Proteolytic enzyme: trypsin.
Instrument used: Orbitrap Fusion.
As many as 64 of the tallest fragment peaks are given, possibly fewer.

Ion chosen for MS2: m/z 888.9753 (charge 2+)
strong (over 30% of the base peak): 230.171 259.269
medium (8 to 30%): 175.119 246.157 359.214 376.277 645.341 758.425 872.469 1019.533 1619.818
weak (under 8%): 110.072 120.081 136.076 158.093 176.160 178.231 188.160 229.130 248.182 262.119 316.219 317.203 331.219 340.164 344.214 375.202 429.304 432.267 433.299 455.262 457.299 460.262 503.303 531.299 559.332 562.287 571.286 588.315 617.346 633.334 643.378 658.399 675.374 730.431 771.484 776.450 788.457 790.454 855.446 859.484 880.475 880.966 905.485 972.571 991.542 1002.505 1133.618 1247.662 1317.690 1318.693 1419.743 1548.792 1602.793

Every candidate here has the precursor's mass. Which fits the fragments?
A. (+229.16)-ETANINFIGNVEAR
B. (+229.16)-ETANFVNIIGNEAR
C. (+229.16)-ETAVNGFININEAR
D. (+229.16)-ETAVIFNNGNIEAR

A

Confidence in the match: 99%
Identified fragments:
- 175.119: y1 +R
- 246.157: y2 +A
- 375.202: y3 +E
- 588.315: y5 +NV
- 905.485: y8 +FIG
- 1317.690: y12
- 359.214: b1 +(+229.16)-E
- 460.262: b2 +T
- 531.299: b3 +A
- 645.341: b4 +N
- 758.425: b5 +I
- 872.469: b6 +N
- 1019.533: b7 +F
- 158.093: y1-17
- 229.130: y2-17
- 571.286: y5-17
- 855.446: b6-17
- 1002.505: b7-17
- 331.219: a1
- 432.267: a2
- 503.303: a3
- 617.346: a4
- 730.431: a5
- 991.542: a7
- 120.081: imm F
- 230.171: cleaved tag
- 1318.693: y12 iso1